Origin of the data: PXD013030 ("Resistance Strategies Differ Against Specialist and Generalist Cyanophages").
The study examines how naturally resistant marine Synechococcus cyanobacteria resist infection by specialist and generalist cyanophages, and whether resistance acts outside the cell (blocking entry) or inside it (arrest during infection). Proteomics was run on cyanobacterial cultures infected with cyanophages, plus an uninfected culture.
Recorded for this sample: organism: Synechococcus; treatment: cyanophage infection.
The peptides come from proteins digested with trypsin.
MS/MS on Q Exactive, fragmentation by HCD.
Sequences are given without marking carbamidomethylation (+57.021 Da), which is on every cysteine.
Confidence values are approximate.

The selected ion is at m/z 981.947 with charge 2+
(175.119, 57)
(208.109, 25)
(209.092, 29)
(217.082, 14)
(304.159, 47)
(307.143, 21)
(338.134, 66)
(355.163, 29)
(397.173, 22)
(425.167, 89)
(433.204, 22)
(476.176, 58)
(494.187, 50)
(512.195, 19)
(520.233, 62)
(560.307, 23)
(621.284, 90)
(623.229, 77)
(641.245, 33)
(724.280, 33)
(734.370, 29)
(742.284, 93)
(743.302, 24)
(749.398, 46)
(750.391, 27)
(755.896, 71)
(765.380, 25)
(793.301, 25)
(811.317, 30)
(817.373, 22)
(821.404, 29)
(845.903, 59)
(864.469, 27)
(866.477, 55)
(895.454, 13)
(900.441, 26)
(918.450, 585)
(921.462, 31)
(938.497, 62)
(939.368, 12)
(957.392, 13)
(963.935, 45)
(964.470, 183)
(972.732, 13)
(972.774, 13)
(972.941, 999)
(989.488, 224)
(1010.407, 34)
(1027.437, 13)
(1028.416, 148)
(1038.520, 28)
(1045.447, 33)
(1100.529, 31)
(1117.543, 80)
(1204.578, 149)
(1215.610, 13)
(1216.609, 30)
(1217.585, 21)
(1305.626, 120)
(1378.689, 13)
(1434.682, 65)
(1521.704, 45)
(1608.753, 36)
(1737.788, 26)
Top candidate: QPESSETSQAPSLTSEER
Posterior probability: 99%
Theoretical neutral mass: 1961.8814 Da
Explained intensity: 73%
Bonds covered: 16 of 17
Order not fixed by the main ion series: Q1-P2
Assigned peaks: 175.119 y1, 208.109 b2-H2O, 209.092 b2-NH3, 217.082 int. ES, 304.159 y2, 338.134 b3-NH3, 355.163 b3, 425.167 b4-NH3, 433.204 y3, 512.195 b5-NH3, 520.233 y4, 621.284 y5, 641.245 b6-NH3, 734.370 y6, 742.284 b7-NH3, 821.404 y7, 900.441 y8-H2O, 918.450 y8, 957.392 b9-NH3, 972.941 precursor-H2O++, 989.488 y9, 1027.437 b10-H2O, 1028.416 b10-NH3, 1045.447 b10, 1100.529 y10-NH3, 1117.543 y10, 1204.578 y11, 1305.626 y12, 1434.682 y13, 1521.704 y14, 1608.753 y15, 1737.788 y16